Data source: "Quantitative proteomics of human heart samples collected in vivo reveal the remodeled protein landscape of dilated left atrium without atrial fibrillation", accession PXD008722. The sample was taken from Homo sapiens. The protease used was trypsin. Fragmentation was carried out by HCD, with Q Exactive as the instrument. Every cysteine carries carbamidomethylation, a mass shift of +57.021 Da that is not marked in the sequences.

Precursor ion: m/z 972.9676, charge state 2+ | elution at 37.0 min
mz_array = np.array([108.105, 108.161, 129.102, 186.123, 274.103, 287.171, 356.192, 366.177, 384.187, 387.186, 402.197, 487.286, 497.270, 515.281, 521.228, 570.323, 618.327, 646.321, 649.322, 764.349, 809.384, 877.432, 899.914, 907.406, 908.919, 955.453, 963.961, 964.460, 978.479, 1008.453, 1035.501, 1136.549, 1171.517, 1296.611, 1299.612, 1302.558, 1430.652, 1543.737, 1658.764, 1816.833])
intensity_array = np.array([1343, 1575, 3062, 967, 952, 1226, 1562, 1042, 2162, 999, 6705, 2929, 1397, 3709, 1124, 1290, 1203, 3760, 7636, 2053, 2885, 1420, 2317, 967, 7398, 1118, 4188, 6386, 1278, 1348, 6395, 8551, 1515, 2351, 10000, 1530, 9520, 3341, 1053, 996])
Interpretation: KGTDIMYTGTLDCWRK
Confidence: secure
Precursor error: -1.4 ppm
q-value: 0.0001
Protein's organism: Homo sapiens
Assigned peaks: [(129.102, "y1-H2O"), (186.123, "b2"), (274.103, "int GTD"), (287.171, "b3"), (384.187, "b4-H2O"), (387.186, "int GTDI"), (402.197, "b4"), (487.286, "a5"), (497.270, "b5-H2O"), (515.281, "b5"), (618.327, "a6"), (646.321, "b6"), (649.322, "y4"), (764.349, "y5"), (809.384, "b7"), (877.432, "y6"), (899.914, "b15²⁺"), (908.919, "y15²⁺"), (963.961, "p-H2O²⁺"), (964.460, "p-NH3²⁺"), (978.479, "y7"), (1035.501, "y8"), (1136.549, "y9"), (1296.611, "b12"), (1299.612, "y10"), (1430.652, "y11"), (1543.737, "y12"), (1658.764, "y13"), (1816.833, "y15")]